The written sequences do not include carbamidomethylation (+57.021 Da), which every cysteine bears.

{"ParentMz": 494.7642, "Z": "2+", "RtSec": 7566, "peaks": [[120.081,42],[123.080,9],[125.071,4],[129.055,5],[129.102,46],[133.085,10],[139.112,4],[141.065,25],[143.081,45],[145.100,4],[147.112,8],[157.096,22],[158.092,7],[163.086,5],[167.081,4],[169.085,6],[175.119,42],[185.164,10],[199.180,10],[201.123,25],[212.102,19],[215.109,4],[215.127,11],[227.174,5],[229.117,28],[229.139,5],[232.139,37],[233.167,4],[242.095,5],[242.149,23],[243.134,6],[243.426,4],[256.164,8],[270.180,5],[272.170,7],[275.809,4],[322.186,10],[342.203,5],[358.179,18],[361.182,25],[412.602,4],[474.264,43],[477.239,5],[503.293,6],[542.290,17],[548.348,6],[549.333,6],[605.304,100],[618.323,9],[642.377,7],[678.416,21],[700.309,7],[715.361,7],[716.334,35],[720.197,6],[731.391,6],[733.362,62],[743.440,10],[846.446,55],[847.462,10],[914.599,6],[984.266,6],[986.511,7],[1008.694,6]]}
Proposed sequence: [Carbamyl]-VLQMLEGR
Probability correct: 99%
Alternatives: none
Modifications: carbamylation on the N-terminus | Monoisotopic mass: 987.5172 Da | Precursor error: -3.3 ppm | Backbone bonds with an ion: 7 of 7 | From protein: LisH domain-containing protein ARMC9 (ARMC9, Q7Z3E5) | Location: 414-421 | Precursor neutral mass: 987.514 Da | Order not shown by the fragments: none
What each peak is: 143.081 [b1], 158.092 [y1-NH3], 175.119 [y1], 232.139 [y2], 242.149 [internal-LQ], 243.134 [internal-LE], 256.164 [b2], 358.179 [y6-H2O^2], 361.182 [y3], 474.264 [y4], 605.304 [y5], 716.334 [y6-NH3], 733.362 [y6], 846.446 [y7]

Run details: Species of origin: Homo sapiens. Recorded for this sample: run type: fraction series; strain: HEK293; material: cells; dose: 1 mg peptide; fraction: 01. The peptides result from digestion with trypsin. The experiment used HCD for fragmentation.